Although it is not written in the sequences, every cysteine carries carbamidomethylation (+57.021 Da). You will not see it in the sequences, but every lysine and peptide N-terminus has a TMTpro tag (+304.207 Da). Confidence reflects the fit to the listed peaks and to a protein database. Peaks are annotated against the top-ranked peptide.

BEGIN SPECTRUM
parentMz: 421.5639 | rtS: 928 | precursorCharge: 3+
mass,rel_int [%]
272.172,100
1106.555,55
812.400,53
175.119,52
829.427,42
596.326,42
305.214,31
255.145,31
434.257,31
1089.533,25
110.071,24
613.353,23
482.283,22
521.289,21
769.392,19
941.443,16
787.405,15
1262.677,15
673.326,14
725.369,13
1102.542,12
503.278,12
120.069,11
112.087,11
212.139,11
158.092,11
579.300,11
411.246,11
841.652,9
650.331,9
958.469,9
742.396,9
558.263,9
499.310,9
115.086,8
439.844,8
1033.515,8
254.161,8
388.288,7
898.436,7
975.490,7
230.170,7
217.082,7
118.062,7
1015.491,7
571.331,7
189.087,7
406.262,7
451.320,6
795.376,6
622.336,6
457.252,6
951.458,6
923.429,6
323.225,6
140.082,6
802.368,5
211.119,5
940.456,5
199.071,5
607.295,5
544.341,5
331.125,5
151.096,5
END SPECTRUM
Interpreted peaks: y1 (175.119), y2 (272.172), y4 (499.310), y5 (613.353), y6 (742.396), y7 (829.427), b1 (434.257), b2 (521.289), b3 (650.331), y1-NH3 (158.092), y2-H2O (254.161), y2-NH3 (255.145), y3-NH3 (411.246), y4-NH3 (482.283), y5-NH3 (596.326), y6-NH3 (725.369), y7-NH3 (812.400), b2-H2O (503.278), a1 (406.262), a3 (622.336), p (1262.677), int. SE-CO (189.087), int. SE-H2O (199.071), int. SE (217.082), int. SEN (331.125), R-NH3 immonium (112.087), intact tag (305.214)
Call: ESENARPR, very strong, 99%
Theoretical neutral mass: 1261.6700 Da
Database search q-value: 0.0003
Protein match: Arginine-glutamic acid dipeptide repeats protein (Rere, Q80TZ9)

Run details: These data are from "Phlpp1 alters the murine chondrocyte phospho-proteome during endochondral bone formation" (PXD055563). Sampled organism(s): Mus musculus. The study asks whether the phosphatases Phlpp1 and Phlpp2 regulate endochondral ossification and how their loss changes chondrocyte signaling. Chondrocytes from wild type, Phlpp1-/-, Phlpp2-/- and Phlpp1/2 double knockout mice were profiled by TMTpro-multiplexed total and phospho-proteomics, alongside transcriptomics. Digestion was done with trypsin. Which instrument? Orbitrap Fusion Lumos.